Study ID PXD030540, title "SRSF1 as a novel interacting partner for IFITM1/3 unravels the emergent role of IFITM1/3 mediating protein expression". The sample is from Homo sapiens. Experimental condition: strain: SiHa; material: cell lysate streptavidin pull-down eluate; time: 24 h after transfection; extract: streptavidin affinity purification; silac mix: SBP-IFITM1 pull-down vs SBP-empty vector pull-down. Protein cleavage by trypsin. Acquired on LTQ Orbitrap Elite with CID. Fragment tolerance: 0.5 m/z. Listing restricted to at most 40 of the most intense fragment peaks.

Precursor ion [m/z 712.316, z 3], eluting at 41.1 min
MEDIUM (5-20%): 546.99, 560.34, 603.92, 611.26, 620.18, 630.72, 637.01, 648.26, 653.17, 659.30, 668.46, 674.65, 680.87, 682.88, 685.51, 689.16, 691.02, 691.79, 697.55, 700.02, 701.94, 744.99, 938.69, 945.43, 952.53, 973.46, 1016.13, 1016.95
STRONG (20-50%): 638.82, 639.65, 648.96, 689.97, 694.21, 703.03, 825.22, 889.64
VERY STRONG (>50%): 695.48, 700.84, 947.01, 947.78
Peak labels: {"y9++": 546.99, "y11++": 638.82, "y12++": 695.48, "y13++": 744.99, "y14++": 825.22, "y15++": 889.64, "y16++": 947.01, "y17+++": 674.65, "b11++": 648.26}
Sequence: NQDEC[Carbamidomethyl]VIALHDC[Carbamidomethyl]NGDVNR[Label:13C(6)]
Reliability: 90%
Not ruled out: none in contention
Mods: carbamidomethylation on C5, carbamidomethylation on C12 and a heavy SILAC label on R18
Elemental formula: C77[13C]6H133N29O33S2
Theoretical neutral mass: 2133.9263 Da
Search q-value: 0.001
Protein match: Ubiquitin-associated protein 2-like (UBAP2L, Q14157)
Neutral mass: 2133.926 Da
Order not fixed by the main ion series: A8-L9, H10-D11, C12-R18